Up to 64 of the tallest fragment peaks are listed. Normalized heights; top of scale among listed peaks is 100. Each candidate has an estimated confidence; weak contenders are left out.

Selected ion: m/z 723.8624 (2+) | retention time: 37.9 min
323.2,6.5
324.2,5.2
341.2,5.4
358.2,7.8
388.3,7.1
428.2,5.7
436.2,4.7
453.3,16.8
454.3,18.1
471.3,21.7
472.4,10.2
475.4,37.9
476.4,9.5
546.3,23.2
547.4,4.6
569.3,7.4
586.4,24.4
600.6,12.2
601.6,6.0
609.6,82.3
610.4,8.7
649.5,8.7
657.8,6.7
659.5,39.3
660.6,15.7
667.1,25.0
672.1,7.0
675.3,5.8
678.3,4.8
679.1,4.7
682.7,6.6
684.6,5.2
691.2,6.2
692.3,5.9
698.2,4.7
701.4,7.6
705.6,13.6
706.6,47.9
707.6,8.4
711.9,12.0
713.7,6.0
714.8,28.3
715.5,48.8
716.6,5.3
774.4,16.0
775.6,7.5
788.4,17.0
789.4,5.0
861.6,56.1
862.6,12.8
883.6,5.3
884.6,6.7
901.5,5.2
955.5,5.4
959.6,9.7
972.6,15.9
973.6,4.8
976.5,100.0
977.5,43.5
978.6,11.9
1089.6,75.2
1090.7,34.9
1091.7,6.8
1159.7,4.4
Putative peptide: NDKLDSDLASVNR - near certain
Modified residues: none
Molecular formula: C58H99N19O24
Monoisotopic mass: 1445.7110 Da
Bonds covered: 10 of 12
Fragment matches:
| m/z | ion |
|---|---|
| 341.2 | b3-NH3 |
| 358.2 | b3 |
| 388.3 | y3 |
| 453.3 | b4-H2O |
| 454.3 | b4-NH3 |
| 471.3 | b4 |
| 475.4 | y4 |
| 476.4 | y4 iso1 |
| 546.3 | y5 |
| 547.4 | y5 iso1 |
| 569.3 | b5-NH3 |
| 586.4 | b5 |
| 600.6 | y11-H2O++ |
| 609.6 | y11++ |
| 659.5 | y6 |
| 660.6 | y6 iso1 |
| 667.1 | y12++ |
| 714.8 | precursor-H2O++ |
| 774.4 | y7 |
| 775.6 | y7 iso1 |
| 788.4 | b7 |
| 789.4 | b7 iso1 |
| 861.6 | y8 |
| 862.6 | y8 iso1 |
| 883.6 | b8-H2O |
| 884.6 | b8-NH3 |
| 901.5 | b8 |
| 955.5 | b9-NH3 |
| 959.6 | y9-NH3 |
| 972.6 | b9 |
| 973.6 | b9 iso1 |
| 976.5 | y9 |
| 977.5 | y9 iso1 |
| 1089.6 | y10 |
| 1090.7 | y10 iso1 |

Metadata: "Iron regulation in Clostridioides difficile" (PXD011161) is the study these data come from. Derived from Clostridioides difficile 050-P50-2011. Experimental condition: material: cells (cytoplasmic proteome); genotype: wild type; treatment: high iron; dose: 15 µM iron; time: exponential growth phase; medium: Clostridium difficile minimal medium (CDMM). Proteins were proteolysed with trypsin. Note that the data were acquired on LTQ Orbitrap Elite with CID fragmentation. Expect fragment mass errors of up to 0.5 m/z.